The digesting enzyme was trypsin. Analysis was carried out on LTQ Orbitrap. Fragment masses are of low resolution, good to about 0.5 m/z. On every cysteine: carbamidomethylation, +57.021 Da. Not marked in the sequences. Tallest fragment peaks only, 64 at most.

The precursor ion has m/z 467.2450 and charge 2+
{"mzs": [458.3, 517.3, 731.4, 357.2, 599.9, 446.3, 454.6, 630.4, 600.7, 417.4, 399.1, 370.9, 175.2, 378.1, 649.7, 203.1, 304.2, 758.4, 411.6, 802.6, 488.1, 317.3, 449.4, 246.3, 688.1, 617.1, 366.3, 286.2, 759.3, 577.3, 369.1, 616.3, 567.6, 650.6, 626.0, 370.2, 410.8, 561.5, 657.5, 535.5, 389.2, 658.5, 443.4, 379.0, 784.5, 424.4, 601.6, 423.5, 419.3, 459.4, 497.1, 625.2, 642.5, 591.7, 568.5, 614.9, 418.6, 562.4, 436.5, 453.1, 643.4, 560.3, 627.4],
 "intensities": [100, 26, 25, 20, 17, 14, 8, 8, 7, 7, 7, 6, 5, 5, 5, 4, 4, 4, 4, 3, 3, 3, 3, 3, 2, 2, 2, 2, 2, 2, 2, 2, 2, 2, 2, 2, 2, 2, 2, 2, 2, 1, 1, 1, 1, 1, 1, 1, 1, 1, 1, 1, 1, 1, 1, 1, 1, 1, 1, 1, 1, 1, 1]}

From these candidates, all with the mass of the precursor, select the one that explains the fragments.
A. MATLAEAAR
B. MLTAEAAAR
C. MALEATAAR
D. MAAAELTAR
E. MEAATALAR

A

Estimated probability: 99%
Fragment annotation:
246.3  y2
317.3  y3
446.3  y4
517.3  y5
630.4  y6
731.4  y7
366.3  y7^2
802.6  y8
203.1  b2
304.2  b3
417.4  b4
357.2  y7-H2O^2
286.2  b3-H2O
458.3  parent-H2O^2